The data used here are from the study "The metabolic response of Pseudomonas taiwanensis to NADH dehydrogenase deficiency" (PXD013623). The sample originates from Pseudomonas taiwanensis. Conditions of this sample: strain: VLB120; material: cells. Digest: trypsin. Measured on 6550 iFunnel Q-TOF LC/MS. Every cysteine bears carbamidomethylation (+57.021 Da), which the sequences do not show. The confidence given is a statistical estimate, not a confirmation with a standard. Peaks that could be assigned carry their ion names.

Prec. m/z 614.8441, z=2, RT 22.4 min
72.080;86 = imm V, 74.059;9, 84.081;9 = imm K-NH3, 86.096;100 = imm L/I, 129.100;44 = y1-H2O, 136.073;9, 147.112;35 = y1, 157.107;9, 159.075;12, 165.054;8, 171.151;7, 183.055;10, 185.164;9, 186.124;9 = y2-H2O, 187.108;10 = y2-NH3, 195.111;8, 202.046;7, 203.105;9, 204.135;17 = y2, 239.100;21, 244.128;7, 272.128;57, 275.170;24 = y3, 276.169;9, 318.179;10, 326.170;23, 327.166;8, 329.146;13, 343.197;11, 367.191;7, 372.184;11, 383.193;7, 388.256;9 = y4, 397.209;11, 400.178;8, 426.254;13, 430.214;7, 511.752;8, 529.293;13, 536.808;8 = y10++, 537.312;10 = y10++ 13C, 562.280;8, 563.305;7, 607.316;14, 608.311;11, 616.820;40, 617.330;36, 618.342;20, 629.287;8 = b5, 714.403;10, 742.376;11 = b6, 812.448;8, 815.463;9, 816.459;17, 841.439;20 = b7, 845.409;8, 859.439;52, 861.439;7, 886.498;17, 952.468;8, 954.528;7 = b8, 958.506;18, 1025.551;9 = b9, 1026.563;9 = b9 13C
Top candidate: RDDEIIVIAGK (prob. 99%)
Elemental formula: C53H93N15O18
Calculated mass: 1227.6823 Da
Precursor mass error: -7.0 ppm
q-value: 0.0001
Protein match: Large ribosomal subunit protein uL24 (rplX, A0ABR6VD94)
Precursor neutral mass: 1227.674 Da
Stretches of unproven order: D2-I5